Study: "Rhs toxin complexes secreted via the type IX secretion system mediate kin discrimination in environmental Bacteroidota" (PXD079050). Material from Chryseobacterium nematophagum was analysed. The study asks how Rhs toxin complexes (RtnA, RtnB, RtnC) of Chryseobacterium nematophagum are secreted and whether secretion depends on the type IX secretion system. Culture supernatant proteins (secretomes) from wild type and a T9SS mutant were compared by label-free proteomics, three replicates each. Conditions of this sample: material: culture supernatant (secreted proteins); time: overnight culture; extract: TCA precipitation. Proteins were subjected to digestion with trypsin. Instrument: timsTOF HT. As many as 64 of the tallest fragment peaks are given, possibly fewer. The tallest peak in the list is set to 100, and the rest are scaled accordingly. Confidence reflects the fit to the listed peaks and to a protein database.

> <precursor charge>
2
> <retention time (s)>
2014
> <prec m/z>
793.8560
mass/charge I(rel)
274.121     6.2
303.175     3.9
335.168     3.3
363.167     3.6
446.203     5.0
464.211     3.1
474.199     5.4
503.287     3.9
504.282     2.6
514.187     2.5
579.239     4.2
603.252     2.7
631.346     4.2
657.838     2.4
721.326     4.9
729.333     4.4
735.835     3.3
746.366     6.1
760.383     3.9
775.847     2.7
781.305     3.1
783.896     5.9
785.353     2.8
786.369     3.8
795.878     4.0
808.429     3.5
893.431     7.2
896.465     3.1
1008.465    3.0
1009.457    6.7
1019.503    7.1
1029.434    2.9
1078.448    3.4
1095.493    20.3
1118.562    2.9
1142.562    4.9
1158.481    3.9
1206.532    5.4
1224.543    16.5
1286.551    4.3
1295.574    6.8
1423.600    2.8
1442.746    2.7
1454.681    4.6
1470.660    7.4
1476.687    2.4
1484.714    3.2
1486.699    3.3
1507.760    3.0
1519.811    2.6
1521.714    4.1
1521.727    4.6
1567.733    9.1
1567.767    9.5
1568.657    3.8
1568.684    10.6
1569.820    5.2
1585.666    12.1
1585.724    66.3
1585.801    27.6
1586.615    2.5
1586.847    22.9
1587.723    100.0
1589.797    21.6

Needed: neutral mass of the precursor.
The expression (m/z − 1.00728) × 2 evaluates to 1585.697 Da.

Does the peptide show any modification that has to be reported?
No modifications to list.

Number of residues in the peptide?
Length: 14 residues.

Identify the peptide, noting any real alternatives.
* GSFAESDFDQNIEK, 99%

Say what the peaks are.
274.12 b3-H2O, 363.17 b4, 474.20 b5-H2O, 503.29 y4, 579.24 b6, 631.35 y5, 729.33 y6-NH3, 746.37 y6, 785.35 precursor-NH3(2+), 893.43 y7, 1008.47 y8, 1078.45 y9-NH3, 1095.49 y9, 1206.53 y10-H2O, 1224.54 y10, 1295.57 y11

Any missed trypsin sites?
It has none.

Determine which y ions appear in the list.
y4, y5, y6, y7, y8, y9, y10 and y11.

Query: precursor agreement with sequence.
Calc. m/z 793.8521, error +4.9 ppm.

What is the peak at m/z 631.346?
The peak at m/z 631.346 is assigned to y5, which represents the last 5 residues (QNIEK), charge 1+.